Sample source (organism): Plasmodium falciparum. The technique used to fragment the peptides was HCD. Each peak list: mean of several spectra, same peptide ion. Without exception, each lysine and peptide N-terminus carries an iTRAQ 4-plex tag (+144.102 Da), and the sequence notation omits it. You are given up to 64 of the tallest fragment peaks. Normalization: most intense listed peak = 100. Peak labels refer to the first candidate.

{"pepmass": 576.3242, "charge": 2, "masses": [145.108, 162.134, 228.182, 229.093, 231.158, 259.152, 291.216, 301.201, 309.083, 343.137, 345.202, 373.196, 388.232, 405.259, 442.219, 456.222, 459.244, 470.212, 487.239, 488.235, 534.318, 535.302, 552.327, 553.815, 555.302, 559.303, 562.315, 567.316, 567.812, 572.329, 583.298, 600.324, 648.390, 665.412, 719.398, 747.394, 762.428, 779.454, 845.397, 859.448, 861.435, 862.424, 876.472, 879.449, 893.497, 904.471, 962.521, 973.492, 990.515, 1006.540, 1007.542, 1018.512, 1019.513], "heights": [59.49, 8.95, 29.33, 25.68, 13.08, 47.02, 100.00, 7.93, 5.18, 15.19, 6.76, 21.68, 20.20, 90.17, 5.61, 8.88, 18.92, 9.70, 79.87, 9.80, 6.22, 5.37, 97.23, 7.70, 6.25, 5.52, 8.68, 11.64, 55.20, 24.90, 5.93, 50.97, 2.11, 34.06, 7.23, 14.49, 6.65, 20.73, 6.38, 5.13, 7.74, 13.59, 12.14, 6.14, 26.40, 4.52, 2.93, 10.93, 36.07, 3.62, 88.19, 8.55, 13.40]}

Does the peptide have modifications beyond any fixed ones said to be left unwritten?
No reportable modification.

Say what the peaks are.
291.22 y1, 552.33 y3, 405.26 y2, 487.24 b3, 145.11 whole tag, 567.81 precursor-17^2, 600.32 b4, 259.15 b1, 665.41 y4, 893.50 y6, 229.09 internal NN, 572.33 a4, 373.20 b2, 779.45 y5, 388.23 y2-17, 459.24 a3, 747.39 b5, 231.16 a1, 876.47 y6-17, 567.32 precursor-18^2, 488.24 b3 isotope, 470.21 b3-17, 861.44 b6, 719.40 a5, 345.20 a2, 762.43 y5-17, 534.32 y3-18, 583.30 b4-17, 535.30 y3-17, 648.39 y4-17

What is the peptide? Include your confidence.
{"NNNLFNK": 0.99}

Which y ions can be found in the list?
y1, y2, y3, y4, y5 and y6.

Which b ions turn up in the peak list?
b1, b2, b3, b4, b5 and b6.

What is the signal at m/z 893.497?
m/z 893.497: y6, the last 6 residues (NNLFNK), charge 1+.